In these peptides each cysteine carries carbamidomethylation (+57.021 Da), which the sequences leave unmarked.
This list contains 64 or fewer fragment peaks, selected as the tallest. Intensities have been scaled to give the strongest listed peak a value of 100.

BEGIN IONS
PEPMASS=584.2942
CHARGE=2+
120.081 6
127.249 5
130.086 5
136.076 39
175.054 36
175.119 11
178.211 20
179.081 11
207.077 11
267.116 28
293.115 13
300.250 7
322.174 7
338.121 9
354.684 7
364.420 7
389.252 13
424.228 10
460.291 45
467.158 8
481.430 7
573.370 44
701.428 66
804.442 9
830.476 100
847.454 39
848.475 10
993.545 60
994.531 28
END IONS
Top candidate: [+43.0058]-MYEQLATLR
Confidence: 90%
Other candidates: -
Chemical formula: C50H82N14O16S
Calculated monoisotopic mass: 1166.5754 Da
Error: -1.3 ppm
Matched intensity: 67%
Bond coverage: 7 of 8
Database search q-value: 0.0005
Protein: Pyruvate dehydrogenase E1 component subunit alpha (LOC113499844, A0A7E5W6S4)
Order not fixed by the main ion series: T7-L8
What each peak is: 830.476 (y7); 701.428 (y6); 993.545 (y8); 460.291 (y4); 573.370 (y5); 136.076 (imm Y); 175.054 (b1); 389.252 (y3); 293.115 (int(YE)); 175.119 (y1); 338.121 (b2); 467.158 (b3)

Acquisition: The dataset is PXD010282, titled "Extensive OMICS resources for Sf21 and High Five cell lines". Species in the dataset: Spodoptera frugiperda and Trichoplusia ni. The sample: strain: High Five; material: cells; extract: tryptic peptides, high pH reversed-phase prefractionated; method: MaxQuant Andromeda peak list, HCD FTMS. The proteins underwent trypsin digestion. Processing: isotope clusters collapsed and converted to charge 1; other peaks left as measured.